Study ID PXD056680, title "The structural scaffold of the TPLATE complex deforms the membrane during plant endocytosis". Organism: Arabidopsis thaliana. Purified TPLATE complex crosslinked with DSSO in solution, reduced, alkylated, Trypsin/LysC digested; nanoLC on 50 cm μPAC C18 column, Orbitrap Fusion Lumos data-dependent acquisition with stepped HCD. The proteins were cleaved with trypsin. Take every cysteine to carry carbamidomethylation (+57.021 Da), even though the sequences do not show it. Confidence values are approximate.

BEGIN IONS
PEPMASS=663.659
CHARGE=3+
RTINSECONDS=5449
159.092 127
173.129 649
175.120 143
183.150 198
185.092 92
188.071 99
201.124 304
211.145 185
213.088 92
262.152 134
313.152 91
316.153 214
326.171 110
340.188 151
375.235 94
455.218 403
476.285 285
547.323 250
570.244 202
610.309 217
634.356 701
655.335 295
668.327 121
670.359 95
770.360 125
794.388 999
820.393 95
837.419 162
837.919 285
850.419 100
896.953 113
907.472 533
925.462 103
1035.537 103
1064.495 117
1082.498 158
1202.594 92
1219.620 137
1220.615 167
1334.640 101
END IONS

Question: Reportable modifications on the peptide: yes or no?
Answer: No, there is none to report.

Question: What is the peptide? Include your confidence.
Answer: SIDPLEDPSQLCSATLSR, probability 0.99

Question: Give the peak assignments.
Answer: y1 at 175.120, y2 at 262.152, y3 at 375.235, y4 at 476.285, y5 at 547.323, y6 at 634.356, y7 at 794.388, y8 at 907.472, y9 at 1035.537, y11 at 1219.620, y11++ at 610.309, y12 at 1334.640, y15++ at 837.419, b2 at 201.124, b3 at 316.153, b6 at 655.335, b7 at 770.360, b10 at 1082.498, y11-NH3 at 1202.594, b10-H2O at 1064.495, a2 at 173.129, int. PL-CO at 183.150, int. PS at 185.092, int. PL at 211.145, int. DP at 213.088, int. PSQ at 313.152, int. IDP at 326.171, int. PLE at 340.188, int. DPLE at 455.218, y15++ M+1 at 837.919, y11 M+1 at 1220.615

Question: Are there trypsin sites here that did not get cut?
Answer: None were missed.